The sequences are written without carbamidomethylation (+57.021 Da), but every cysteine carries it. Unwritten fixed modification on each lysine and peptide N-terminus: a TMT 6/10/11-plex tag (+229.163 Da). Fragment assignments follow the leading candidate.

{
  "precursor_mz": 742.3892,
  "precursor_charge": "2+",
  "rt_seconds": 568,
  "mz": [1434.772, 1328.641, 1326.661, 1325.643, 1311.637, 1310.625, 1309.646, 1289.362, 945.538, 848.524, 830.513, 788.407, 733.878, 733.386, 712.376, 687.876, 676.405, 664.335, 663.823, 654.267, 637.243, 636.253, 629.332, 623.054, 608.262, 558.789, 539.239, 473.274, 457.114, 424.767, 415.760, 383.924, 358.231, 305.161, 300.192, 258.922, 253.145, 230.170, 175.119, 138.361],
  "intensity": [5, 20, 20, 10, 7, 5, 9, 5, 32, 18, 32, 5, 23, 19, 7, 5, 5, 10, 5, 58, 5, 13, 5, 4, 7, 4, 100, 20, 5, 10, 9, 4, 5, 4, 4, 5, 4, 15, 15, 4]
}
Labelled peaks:
175.119: y1
539.239: y4
654.267: y5
358.231: b1
830.513: b3
945.538: b4
473.274: b4++
1309.646: b7
305.161: y2-NH3
637.243: y5-NH3
733.386: prec-H2O++
733.878: prec-NH3++
230.170: cleaved tag
Best candidate: QKDN(+0.98)GCFR
Est. probability: 95%
Alternative assignments: none
Modified residues: deamidation on N4 | Molecular formula: C57[13C]8H104N16[15N]2O19S | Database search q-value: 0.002 | Residues the ladder does not order: K2-D3, G5-F7

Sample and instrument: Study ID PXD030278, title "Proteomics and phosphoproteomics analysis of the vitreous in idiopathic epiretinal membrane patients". Organism: Homo sapiens. Sample conditions: material: vitreous humor. Protein digestion was performed with trypsin. Fragmentation by HCD; spectra measured on Orbitrap Exploris 480.